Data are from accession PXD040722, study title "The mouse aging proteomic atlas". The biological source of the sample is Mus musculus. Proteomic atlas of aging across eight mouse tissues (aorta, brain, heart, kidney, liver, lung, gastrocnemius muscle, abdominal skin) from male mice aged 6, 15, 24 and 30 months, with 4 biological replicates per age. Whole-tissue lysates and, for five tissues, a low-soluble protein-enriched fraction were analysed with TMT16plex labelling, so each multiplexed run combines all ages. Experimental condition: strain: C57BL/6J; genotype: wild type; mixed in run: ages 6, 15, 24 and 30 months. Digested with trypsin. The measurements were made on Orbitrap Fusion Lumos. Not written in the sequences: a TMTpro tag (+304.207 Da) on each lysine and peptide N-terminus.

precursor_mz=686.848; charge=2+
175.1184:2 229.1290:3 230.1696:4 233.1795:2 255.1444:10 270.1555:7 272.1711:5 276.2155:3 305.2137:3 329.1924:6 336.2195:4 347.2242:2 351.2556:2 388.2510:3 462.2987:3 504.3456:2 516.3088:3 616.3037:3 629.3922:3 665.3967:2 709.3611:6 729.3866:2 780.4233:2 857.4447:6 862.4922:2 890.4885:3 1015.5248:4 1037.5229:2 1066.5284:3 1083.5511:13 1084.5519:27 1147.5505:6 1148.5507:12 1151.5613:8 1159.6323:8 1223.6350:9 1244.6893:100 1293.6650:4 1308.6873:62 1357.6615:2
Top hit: M(ox)QISSSM(ox)PR
Probability correct: 0.90
Chemical formula: C49[13C]7H98N14[15N]2O19S2 | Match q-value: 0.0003 | Species: Mus musculus | Neutral mass: 1371.681 Da | Order not fixed by the main ion series: M1-S4, S5-M7
Fragment ions:
175.1184 2 y1
229.1290 3 n/a
230.1696 4 n/a
233.1795 2 n/a
255.1444 10 y2-NH3
270.1555 7 n/a
272.1711 5 y2
276.2155 3 n/a
305.2137 3 intact tag
329.1924 6 n/a
336.2195 4 n/a
347.2242 2 n/a
351.2556 2 n/a
388.2510 3 n/a
462.2987 3 n/a
504.3456 2 n/a
516.3088 3 b2-CH4SO
616.3037 3 y6-CH4SO
629.3922 3 b3-CH4SO
665.3967 2 a3
709.3611 6 n/a
729.3866 2 y7-CH4SO
780.4233 2 b4
857.4447 6 y8-CH4SO
862.4922 2 n/a
890.4885 3 b6-CH4SO
1015.5248 4 n/a
1037.5229 2 b7-CH4SO
1066.5284 3 n/a
1083.5511 13 n/a
1084.5519 27 n/a
1147.5505 6 n/a
1148.5507 12 n/a
1151.5613 8 n/a
1159.6323 8 n/a
1223.6350 9 n/a
1244.6893 100 n/a
1293.6650 4 n/a
1308.6873 62 n/a
1357.6615 2 n/a